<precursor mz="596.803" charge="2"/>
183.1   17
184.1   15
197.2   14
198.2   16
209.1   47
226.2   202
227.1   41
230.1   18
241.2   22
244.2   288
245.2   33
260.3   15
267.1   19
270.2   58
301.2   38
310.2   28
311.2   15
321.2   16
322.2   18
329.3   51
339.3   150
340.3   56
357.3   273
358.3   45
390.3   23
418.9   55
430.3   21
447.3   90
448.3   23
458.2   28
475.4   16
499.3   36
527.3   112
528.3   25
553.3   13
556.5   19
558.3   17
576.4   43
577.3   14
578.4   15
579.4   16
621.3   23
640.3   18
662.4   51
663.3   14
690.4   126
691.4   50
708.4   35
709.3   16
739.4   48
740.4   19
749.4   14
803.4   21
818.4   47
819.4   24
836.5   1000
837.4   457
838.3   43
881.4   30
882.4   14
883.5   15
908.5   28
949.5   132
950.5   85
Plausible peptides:
1) DKIPYEHYK (prob. 99%)
Elemental formula: C56H81N13O16; Monoisotopic mass: 1191.5924 Da; Cleavages seen: 6 of 8; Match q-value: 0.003; Neutral mass: 1191.591 Da
Annotated peaks: y6 = 836.5 | y6 iso1 = 837.4 | b2 = 244.2 | b3 = 357.3 | b2-H2O = 226.2 | b3-H2O = 339.3 | y7 = 949.5 | y3 = 447.3 | y7 iso1 = 950.5 | y6++ = 418.9 | a3 = 329.3 | y5 = 739.4 | y6-H2O = 818.4 | b3 iso1 = 358.3 | y4 = 576.4 | y2 = 310.2 | y3 iso1 = 448.3 | y3-NH3 = 430.3 | y5 iso1 = 740.4 | y4 iso1 = 577.3

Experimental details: Sample conditions: organism: enrichment culture (Acetobacterium wieringae and Comamonas sp.); material: cells; medium: H2/bicarbonate minimal medium; treatment: isoprene; time: 10 days. The protease here was trypsin. How were the spectra acquired? On Orbitrap Fusion Lumos, using HCD. Fragment tolerance: 0.5 m/z.